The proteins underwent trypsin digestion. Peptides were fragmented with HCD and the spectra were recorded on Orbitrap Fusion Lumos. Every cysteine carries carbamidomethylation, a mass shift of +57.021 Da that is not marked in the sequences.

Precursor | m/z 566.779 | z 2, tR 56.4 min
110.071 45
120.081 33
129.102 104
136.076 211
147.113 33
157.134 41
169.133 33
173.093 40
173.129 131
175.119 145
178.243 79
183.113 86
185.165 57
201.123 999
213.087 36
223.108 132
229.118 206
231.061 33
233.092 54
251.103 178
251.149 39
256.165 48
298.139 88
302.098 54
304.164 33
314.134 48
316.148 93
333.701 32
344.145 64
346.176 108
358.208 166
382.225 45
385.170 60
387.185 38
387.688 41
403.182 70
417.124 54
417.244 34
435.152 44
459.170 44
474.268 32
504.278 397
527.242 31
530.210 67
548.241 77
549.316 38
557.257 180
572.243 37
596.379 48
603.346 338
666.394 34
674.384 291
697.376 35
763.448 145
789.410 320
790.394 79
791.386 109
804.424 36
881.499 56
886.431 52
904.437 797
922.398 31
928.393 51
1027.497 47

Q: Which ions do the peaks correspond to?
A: 175.119 is y1 +R, 304.164 is y2 +E, 417.244 is y3 +L, 504.278 is y4 +S, 603.346 is y5 +V, 674.384 is y6 +A, 789.410 is y7 +D, 904.437 is y8 +D, 229.118 is b2 +DL, 344.145 is b3 +D, 459.170 is b4 +D, 530.210 is b5 +A, 886.431 is y8-H2O, 201.123 is a2, 316.148 is a3, 231.061 is internal DD, 302.098 is internal DDA

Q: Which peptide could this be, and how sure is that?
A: DLDDAVSLER, very strong, 99%

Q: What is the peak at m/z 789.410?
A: At m/z 789.410: y7, corresponding to the last 7 residues (DAVSLER), charge 1+.